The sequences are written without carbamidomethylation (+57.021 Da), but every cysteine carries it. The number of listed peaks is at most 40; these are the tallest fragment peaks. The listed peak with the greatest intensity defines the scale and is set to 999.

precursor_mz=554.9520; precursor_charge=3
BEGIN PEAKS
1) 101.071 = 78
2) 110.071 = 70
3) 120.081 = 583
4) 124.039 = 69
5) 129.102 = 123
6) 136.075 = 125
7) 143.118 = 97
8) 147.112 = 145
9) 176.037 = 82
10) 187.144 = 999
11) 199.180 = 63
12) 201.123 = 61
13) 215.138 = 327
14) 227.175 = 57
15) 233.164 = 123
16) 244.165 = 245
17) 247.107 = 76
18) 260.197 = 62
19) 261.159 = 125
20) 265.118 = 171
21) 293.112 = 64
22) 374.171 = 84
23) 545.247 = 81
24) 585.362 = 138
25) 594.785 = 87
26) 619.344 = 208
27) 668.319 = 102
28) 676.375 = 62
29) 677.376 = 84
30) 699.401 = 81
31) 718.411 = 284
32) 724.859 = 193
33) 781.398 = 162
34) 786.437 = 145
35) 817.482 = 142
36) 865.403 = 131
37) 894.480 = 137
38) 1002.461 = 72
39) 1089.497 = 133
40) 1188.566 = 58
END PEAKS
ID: TILFVSHDLDEAFR 0.99
Molecular formula: C76H115N19O23
Calculated mass: 1661.8413 Da
Error: -4.3 ppm
Bond coverage: 7 of 13
Observed mass: 1661.834 Da
Order not fixed by the main ion series: D8-R14
Peaks accounted for:
BEGIN PEAKS
1) 101.071 = 78 <unknown>
2) 110.071 = 70 <imm(H)>
3) 120.081 = 583 <imm(F)>
4) 124.039 = 69 <unknown>
5) 129.102 = 123 <unknown>
6) 136.075 = 125 <unknown>
7) 143.118 = 97 <unknown>
8) 147.112 = 145 <unknown>
9) 176.037 = 82 <unknown>
10) 187.144 = 999 <a2>
11) 199.180 = 63 <internal-IL-28>
12) 201.123 = 61 <unknown>
13) 215.138 = 327 <b2>
14) 227.175 = 57 <internal-IL>
15) 233.164 = 123 <internal-LF-28>
16) 244.165 = 245 <unknown>
17) 247.107 = 76 <unknown>
18) 260.197 = 62 <unknown>
19) 261.159 = 125 <internal-LF>
20) 265.118 = 171 <unknown>
21) 293.112 = 64 <unknown>
22) 374.171 = 84 <unknown>
23) 545.247 = 81 <y9^2+>
24) 585.362 = 138 <unknown>
25) 594.785 = 87 <y10^2+>
26) 619.344 = 208 <unknown>
27) 668.319 = 102 <y11^2+>
28) 676.375 = 62 <unknown>
29) 677.376 = 84 <unknown>
30) 699.401 = 81 <unknown>
31) 718.411 = 284 <unknown>
32) 724.859 = 193 <y12^2+>
33) 781.398 = 162 <y13^2+>
34) 786.437 = 145 <unknown>
35) 817.482 = 142 <unknown>
36) 865.403 = 131 <y7>
37) 894.480 = 137 <unknown>
38) 1002.461 = 72 <y8>
39) 1089.497 = 133 <y9>
40) 1188.566 = 58 <y10>
END PEAKS

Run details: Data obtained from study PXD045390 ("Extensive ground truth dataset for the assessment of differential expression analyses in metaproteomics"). Digestion of the proteins employed trypsin. The peptide ions were fragmented by HCD; the mass spectrometer was Orbitrap Exploris 480.